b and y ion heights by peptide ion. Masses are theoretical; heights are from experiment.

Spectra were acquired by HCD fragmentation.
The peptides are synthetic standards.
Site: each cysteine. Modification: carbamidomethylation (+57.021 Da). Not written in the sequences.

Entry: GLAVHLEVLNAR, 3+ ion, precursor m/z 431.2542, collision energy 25
171.113[13] (b2)
175.119[3] (y1)
242.150[2] (b3)
246.156[2] (y2)
360.199[10] (y3)
473.283[11] (y4)
476.272[44] (y8^2+)
523.803[23] (b10^2+)
525.806[13] (y9^2+)
561.325[100] (y10^2+)
572.352[9] (y5)
701.394[18] (y6)
720.404[5] (b7)
814.478[18] (y7)
819.472[5] (b8)
951.537[3] (y8)

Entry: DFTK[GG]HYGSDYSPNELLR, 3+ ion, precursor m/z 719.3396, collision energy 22
175.119[6] (y1)
263.103[11] (b2)
371.216[63] (y6^2+)
414.732[22] (y7^2+)
496.264[6] (y8^2+)
530.330[5] (y4)
583.249[14] (b9^2+)
644.373[8] (y5)
664.781[29] (b10^2+)
707.336[13] (y12^2+)
708.297[60] (b11^2+)
741.425[100] (y6)
775.865[10] (y13^2+)
828.457[57] (y7)
896.934[11] (y14^2+)
947.458[31] (y15^2+)
991.521[10] (y8)
1165.491[7] (b9)
1328.554[9] (b10)
1415.586[13] (b11)

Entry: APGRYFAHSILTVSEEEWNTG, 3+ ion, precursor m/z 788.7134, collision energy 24
177.087[20] (y2)
291.130[8] (y3)
450.727[5] (b8^2+)
477.209[4] (y4)
494.243[12] (b9^2+)
550.785[15] (b10^2+)
607.327[25] (b11^2+)
657.851[19] (b12^2+)
707.385[16] (b13^2+)
750.902[37] (b14^2+)
763.389[8] (b7)
815.423[14] (b15^2+)
879.944[25] (b16^2+)
900.448[4] (b8)
944.465[100] (b17^2+)
1037.505[43] (b18^2+)
1094.526[27] (b19^2+)

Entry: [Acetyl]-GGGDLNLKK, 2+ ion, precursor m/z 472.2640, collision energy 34
147.113[83] (y1)
157.061[95] (b2)
214.082[40] (b3)
275.208[75] (y2)
308.213[27] (y5^2+)
329.109[74] (b4)
365.727[27] (y6^2+)
388.292[32] (y3)
394.237[60] (y7^2+)
422.748[100] (y8^2+)
442.193[25] (b5)
502.335[60] (y4)
556.236[5] (b6)
615.419[55] (y5)
669.320[9] (b7)
730.446[31] (y6)
787.467[23] (y7)
844.489[29] (y8)

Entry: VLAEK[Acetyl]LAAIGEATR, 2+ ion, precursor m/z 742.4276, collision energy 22
175.119[5] (y1)
213.160[15] (b2)
276.167[7] (y2)
284.197[9] (b3)
347.204[12] (y3)
413.239[11] (b4)
476.246[13] (y4)
533.268[100] (y5)
536.311[6] (y10^2+)
583.345[28] (b5)
600.833[16] (y11^2+)
636.351[46] (y12^2+)
646.352[42] (y6)
692.893[7] (y13^2+)
696.429[36] (b6)
717.389[55] (y7)
767.466[28] (b7)
788.426[76] (y8)
838.503[34] (b8)
901.510[46] (y9)
951.587[44] (b9)
1008.609[7] (b10)
1071.616[18] (y10)
1137.651[4] (b11)
1200.658[12] (y11)
1208.688[3] (b12)
1271.695[18] (y12)
1309.736[2] (b13)

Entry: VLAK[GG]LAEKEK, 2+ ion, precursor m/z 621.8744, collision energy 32
147.113[19] (y1)
213.160[60] (b2)
276.155[16] (y2)
284.197[9] (b3)
404.250[27] (y3)
480.280[26] (y7^2+)
515.798[94] (y8^2+)
526.335[14] (b4)
533.293[22] (y4)
548.822[2] (b9^2+)
572.340[74] (y9^2+)
604.330[53] (y5)
639.419[10] (b5)
710.456[6] (b6)
717.414[72] (y6)
839.499[8] (b7)
959.552[33] (y7)
967.594[3] (b8)
1030.589[100] (y8)
1096.636[10] (b9)
1143.673[10] (y9)

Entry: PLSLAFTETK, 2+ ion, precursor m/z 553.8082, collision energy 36
147.113[15] (y1)
211.144[52] (b2)
248.160[50] (y2)
298.176[36] (b3)
377.203[18] (y3)
411.260[5] (b4)
478.251[39] (y4)
482.297[3] (b5)
625.319[36] (y5)
696.356[46] (y6)
809.440[19] (y7)
896.472[100] (y8)
1009.556[33] (y9)

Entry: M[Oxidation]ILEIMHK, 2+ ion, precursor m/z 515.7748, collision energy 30
147.113[18] (y1)
261.127[31] (b2)
284.172[47] (y2)
374.211[21] (b3)
385.715[5] (y6^2+)
415.212[19] (y3)
503.253[10] (b4)
528.296[19] (y4)
616.337[2] (b5)
657.339[35] (y5)
747.378[2] (b6)
770.423[100] (y6)
883.507[10] (y7)

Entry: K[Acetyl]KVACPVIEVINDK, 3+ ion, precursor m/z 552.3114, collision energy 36
147.113[20] (y1)
262.140[27] (y2)
299.208[13] (b2)
315.176[27] (b5^2+)
363.702[37] (b6^2+)
376.183[69] (y3)
398.276[13] (b3)
413.236[11] (b7^2+)
469.313[12] (b4)
489.267[54] (y4)
588.335[46] (y5)
629.344[100] (b5)
717.378[75] (y6)
726.397[3] (b6)
825.465[40] (b7)
830.462[98] (y7)
1026.583[3] (y9)

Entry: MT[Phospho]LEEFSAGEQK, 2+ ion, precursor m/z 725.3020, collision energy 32
147.113[18] (y1)
275.171[24] (y2)
313.062[18] (b2)
404.214[7] (y3)
461.235[34] (y4)
532.273[39] (y5)
555.188[6] (b4)
619.305[89] (y6)
766.373[77] (y7)
895.416[90] (y8)
1024.458[100] (y9)
1137.542[30] (y10)

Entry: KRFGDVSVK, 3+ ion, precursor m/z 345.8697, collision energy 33
147.113[100] (y1)
167.110[2] (y3^2+)
245.150[4] (b4^2+)
246.181[23] (y2)
285.203[4] (b2)
302.664[21] (b5^2+)
333.213[48] (y3)
352.198[4] (b6^2+)
395.714[3] (b7^2+)
432.282[11] (y4)
454.253[10] (y8^2+)
489.293[9] (b4)
547.309[3] (y5)
604.330[30] (y6)
703.389[4] (b6)
790.421[5] (b7)